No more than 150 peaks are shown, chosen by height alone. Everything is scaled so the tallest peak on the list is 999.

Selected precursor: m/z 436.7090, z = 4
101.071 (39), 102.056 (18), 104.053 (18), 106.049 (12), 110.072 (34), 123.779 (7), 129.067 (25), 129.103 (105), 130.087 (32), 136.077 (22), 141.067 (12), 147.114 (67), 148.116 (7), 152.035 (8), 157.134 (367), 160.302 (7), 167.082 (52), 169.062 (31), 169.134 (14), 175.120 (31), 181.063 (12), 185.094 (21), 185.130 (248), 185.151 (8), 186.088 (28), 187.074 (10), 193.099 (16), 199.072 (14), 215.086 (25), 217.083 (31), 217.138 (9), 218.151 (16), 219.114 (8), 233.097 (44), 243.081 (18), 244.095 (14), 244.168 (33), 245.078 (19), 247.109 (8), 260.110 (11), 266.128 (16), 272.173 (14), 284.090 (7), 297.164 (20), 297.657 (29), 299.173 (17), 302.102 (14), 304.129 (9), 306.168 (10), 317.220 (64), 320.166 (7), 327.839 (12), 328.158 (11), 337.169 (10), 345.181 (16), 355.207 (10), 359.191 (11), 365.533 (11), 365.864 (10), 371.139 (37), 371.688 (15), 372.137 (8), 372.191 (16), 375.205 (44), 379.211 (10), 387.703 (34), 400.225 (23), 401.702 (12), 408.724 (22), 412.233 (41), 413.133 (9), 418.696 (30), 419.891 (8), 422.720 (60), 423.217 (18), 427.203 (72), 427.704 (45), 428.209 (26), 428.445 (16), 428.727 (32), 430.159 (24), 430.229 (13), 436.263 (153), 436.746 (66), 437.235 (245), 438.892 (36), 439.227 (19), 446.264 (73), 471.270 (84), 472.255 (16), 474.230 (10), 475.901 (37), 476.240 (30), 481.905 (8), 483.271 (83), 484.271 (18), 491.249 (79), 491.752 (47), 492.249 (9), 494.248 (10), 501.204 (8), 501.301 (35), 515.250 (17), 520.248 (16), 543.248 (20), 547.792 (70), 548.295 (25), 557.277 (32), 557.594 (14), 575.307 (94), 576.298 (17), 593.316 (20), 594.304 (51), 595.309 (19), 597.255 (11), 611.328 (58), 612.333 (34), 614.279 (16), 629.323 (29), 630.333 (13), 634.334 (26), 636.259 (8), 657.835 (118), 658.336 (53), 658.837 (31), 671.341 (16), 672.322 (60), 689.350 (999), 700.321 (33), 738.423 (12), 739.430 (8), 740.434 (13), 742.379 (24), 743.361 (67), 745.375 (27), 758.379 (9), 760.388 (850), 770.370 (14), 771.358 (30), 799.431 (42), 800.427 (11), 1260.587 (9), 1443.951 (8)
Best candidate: GQDEGYIHSERPAER (high, 90%)
PTMs: none
Molecular formula: C72H110N24O27
Calculated monoisotopic mass: 1742.7972 Da
Intensity explained: 16%
Backbone bonds with an ion: 10 of 14
Protein match: DNA-directed RNA polymerase (DEACI_0314, A0A8S0XUS4)
Position in protein: 81-95
Labelled peaks: imm Q at 101.071, imm E at 102.056, imm H at 110.072, imm Y at 136.077, b(2)-NH3 at 169.062, y(1) at 175.120, b(2) at 186.088, b(3)-NH3 at 284.090, y(5)-NH3^2 at 306.168, y(8)^3 at 327.839, y(9)^3 at 365.533, y(9)^3+i at 365.864, y(3) at 375.205, b(4)-NH3 at 413.133, y(10)^3 at 419.891, y(7)^2 at 422.720, b(4) at 430.159, y(11)^3 at 438.892, y(11)^3+i at 439.227, y(4) at 472.255, y(12)^3 at 481.905, y(8)^2 at 491.249, y(8)^2+i at 491.752, y(13)^3 at 520.248, y(9)^2 at 547.792, y(9)^2+i at 548.295, y(5)-NH3 at 611.328, y(5)-NH3+i at 612.333, y(10)^2 at 629.323, y(11)^2 at 657.835, y(11)^2+i at 658.336, y(11)^2+2i at 658.837, y(13)-NH3^2 at 771.358
Likely interfering peptide: LANEEGLK [z=2] - y(1) at 147.114, b(2) at 185.130, b(3) at 299.173, y(3) at 317.220, y(4) at 446.264, y(5) at 575.307, b(6) at 614.279, y(6) at 689.350, y(7) at 760.388

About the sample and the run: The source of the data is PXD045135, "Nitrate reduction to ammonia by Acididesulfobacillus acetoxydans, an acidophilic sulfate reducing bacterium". The sample derives from Acididesulfobacillus acetoxydans. The sample: strain: DSM 29876; material: cells; medium: anoxic basal medium with glycerol and yeast extract; time: mid-exponential phase; treatment: nitrate as electron acceptor (20 mM nitrate). Proteolysis was carried out with trypsin. Acquisition: HCD on Orbitrap Exploris 480.